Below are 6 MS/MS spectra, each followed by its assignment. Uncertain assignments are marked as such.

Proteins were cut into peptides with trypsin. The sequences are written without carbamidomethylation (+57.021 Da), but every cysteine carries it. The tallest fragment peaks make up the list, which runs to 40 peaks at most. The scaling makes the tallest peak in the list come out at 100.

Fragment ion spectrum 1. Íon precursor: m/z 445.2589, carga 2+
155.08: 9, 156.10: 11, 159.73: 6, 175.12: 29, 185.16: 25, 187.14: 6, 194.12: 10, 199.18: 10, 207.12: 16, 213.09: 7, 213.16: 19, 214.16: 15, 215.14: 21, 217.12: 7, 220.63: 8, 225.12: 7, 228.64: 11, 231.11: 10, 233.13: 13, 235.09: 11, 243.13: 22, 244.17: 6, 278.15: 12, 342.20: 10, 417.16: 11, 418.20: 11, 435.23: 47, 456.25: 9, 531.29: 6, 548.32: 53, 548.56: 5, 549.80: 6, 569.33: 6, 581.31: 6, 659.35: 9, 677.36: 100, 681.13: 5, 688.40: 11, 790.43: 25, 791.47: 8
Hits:
1. VLELPYR (98%)
PTMs: none | Calculated monoisotopic mass: 888.5069 Da | Precursor error: -4.1 ppm | Matched intensity: 62% | Order not shown by the fragments: P5-Y6
Fragment ions: 175.12: y1 | 185.16: a2 | 213.16: b2 | 215.14: LE-CO internal | 225.12: LE-H2O internal | 243.13: LE internal | 342.20: b3 | 418.20: y3-NH3 | 435.23: y3 | 531.29: y4-NH3 | 548.32: y4 | 659.35: y5-H2O | 677.36: y5 | 790.43: y6

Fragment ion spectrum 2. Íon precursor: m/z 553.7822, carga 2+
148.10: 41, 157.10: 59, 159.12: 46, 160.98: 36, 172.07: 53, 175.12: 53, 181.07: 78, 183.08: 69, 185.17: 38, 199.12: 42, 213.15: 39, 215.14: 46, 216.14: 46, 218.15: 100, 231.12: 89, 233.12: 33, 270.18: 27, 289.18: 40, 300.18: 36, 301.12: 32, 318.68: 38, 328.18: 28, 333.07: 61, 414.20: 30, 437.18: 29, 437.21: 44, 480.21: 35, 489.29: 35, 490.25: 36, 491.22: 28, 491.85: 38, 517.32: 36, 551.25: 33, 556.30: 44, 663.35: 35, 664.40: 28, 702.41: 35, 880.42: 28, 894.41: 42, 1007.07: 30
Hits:
1. VIDLWDM[+15.9949]AK (90%)
PTMs: oxidation on M7 | Calculated monoisotopic mass: 1105.5478 Da | Precursor error: +1.9 ppm | Matched intensity: 14% | Order not shown by the fragments: V1-I2, L4-W5, D6-M7, A8-K9
Fragment ions: 185.17: a2 | 218.15: y2 | 328.18: b3 | 480.21: y4 | 894.41: y7

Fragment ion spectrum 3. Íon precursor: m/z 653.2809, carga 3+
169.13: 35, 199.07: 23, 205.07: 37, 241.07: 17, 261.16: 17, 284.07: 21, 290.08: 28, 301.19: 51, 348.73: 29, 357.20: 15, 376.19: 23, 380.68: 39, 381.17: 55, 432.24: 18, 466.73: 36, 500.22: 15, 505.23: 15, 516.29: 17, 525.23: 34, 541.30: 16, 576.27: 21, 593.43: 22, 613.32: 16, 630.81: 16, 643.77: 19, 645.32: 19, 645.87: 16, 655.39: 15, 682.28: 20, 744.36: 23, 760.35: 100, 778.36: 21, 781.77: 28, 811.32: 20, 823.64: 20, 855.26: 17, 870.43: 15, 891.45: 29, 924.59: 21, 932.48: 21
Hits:
1. GM[+15.9949]LCGFGAVCEPSAEGSGR (60%)
2. another sequence or form (40%)
Fragment ions: 205.07: b2 | 380.68: y8++ | 505.23: y5 | 576.27: y6 | 760.35: y8

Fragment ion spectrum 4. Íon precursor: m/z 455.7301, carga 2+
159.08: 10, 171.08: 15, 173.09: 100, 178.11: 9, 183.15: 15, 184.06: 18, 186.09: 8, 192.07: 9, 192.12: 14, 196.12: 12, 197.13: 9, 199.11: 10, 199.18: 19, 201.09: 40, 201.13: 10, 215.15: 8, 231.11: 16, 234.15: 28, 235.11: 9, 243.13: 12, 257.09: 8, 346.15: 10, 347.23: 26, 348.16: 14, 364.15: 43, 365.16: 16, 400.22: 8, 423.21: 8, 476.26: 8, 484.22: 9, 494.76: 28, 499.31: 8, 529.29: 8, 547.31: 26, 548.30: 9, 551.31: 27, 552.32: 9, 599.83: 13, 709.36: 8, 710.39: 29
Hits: no reliable match

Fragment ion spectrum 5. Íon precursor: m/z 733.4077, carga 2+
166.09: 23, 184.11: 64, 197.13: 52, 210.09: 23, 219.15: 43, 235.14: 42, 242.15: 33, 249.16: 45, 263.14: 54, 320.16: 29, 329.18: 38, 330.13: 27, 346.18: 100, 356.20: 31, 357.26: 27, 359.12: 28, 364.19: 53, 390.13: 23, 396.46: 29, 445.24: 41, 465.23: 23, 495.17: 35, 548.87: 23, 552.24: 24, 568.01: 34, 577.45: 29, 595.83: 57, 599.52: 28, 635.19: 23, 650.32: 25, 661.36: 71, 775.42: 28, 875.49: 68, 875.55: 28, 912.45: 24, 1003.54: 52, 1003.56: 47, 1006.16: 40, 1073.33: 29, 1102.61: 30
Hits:
1. YVTVQTISGTGALR (90%)
PTMs: none | Calculated monoisotopic mass: 1464.7936 Da | Precursor error: +4.9 ppm | Matched intensity: 35% | Order not shown by the fragments: Y1-V2, T6-I7, S8-R14
Fragment ions: 235.14: a2 | 242.15: GAL internal | 263.14: b2 | 329.18: TVQ internal | 346.18: b3-H2O | 364.19: b3 | 661.36: y7 | 875.49: y9 | 1003.56: y10 | 1102.61: y11

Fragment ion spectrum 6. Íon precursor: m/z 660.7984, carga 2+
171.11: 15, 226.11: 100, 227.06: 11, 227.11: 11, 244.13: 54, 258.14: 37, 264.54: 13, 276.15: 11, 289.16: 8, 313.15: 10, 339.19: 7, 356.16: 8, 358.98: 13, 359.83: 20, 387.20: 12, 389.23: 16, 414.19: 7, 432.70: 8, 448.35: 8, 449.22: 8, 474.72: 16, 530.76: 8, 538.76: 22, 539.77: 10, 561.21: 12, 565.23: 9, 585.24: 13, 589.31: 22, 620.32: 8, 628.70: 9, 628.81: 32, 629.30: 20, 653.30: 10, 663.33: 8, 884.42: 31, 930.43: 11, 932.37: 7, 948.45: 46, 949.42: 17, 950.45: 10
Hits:
1. EKNRESGDEEK (25%)
2. another sequence or form (75%)
Fragment ions: 258.14: b2 | 276.15: y2 | 949.42: y8